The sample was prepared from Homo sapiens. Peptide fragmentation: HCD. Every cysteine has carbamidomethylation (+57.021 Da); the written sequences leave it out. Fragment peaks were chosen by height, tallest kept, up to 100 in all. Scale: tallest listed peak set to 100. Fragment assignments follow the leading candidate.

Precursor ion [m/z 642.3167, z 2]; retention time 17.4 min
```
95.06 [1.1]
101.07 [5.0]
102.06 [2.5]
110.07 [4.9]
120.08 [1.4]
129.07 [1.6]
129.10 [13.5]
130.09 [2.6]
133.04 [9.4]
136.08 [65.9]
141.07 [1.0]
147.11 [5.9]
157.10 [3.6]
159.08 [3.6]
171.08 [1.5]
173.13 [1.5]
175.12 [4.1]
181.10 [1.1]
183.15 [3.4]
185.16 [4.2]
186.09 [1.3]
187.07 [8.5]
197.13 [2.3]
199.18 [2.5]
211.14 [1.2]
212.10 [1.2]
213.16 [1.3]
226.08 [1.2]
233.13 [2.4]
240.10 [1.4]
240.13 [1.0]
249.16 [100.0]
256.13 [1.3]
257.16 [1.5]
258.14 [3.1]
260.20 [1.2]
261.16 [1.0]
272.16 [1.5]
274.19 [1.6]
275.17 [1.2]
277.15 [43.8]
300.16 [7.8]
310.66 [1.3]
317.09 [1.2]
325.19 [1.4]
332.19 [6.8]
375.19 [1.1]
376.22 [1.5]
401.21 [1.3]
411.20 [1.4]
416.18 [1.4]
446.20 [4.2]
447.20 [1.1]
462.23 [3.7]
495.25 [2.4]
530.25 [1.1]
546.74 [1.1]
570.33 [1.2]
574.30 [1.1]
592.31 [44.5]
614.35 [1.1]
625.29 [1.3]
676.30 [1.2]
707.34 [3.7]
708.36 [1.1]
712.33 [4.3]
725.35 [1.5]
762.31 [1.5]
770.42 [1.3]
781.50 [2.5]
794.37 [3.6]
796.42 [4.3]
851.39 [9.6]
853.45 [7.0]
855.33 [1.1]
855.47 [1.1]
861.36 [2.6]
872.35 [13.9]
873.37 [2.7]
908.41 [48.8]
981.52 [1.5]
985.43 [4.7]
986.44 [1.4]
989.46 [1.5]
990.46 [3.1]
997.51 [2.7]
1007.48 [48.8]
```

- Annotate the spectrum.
  y(1) +K 147.11
y(2) +Q 275.17
y(3) +G 332.19
y(5) +PY 592.31
y(6) +D 707.34
y(7) +S 794.37
y(8) +G 851.39
y(9) +G 908.41
y(10) +V 1007.48
b(2) +YI 277.15
b(3) +V 376.22
y(1)-H2O 129.10
y(1)-NH3 130.09
y(2)-H2O 257.16
y(2)-NH3 258.14
y(10)-H2O 989.46
a(2) 249.16
internal VG 157.10
internal IV-CO 185.16
internal GQ 186.09
internal IV 213.16
internal PYGQ 446.20
immonium Q 101.07
immonium Y 136.08

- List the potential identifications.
  YIVGGSDPYGQK [99%]